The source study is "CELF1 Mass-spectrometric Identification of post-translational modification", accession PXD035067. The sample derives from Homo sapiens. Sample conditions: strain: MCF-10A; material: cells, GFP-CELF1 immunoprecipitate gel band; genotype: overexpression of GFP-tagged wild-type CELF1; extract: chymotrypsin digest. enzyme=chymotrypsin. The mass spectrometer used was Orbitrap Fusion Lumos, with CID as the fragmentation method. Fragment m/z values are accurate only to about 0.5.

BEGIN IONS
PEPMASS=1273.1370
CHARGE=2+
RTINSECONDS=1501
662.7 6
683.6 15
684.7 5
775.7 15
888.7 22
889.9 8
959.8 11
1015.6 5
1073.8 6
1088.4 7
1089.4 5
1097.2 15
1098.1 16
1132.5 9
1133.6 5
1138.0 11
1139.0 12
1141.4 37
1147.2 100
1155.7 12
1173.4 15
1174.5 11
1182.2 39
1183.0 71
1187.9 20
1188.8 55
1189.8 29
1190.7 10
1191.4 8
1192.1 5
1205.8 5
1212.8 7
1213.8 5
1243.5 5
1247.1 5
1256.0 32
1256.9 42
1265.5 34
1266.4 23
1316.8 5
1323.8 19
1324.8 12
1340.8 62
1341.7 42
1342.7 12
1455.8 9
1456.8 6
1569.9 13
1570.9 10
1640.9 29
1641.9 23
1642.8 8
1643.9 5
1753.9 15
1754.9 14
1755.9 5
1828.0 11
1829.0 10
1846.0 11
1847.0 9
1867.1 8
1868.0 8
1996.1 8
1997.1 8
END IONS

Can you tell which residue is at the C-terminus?
Phenylalanine, F.

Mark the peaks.
y6 (683.6), y10 (1155.7), y11 +G (1212.8), y12 +Q (1340.8), y13 +D (1455.8), y14 +N (1569.9), y15 +A (1640.9), y16 +I (1753.9), y17 +I (1867.1), y18 +E (1996.1), b11 (1205.8), y12-17 (1323.8), b8-17 (888.7), b9-17 (959.8), b10-17 (1073.8), b11-17 (1188.8), b12-17 (1316.8), b17-17 (1846.0), y6 iso1 (684.7), b8-17 iso1 (889.9), b11-17 iso1 (1189.8), y11 iso1 (1213.8), y12-17 iso1 (1324.8), y12 iso1 (1341.7), y13 iso1 (1456.8), y14 iso1 (1570.9), y15 iso1 (1641.9), y16 iso1 (1754.9), b17-17 iso1 (1847.0), y17 iso1 (1868.0), y18 iso1 (1997.1)

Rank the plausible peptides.
  QHGKVEIIANDQGNRTTPSYVAF 99%

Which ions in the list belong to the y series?
y6, y10, y11, y12, y13, y14, y15, y16, y17 and y18.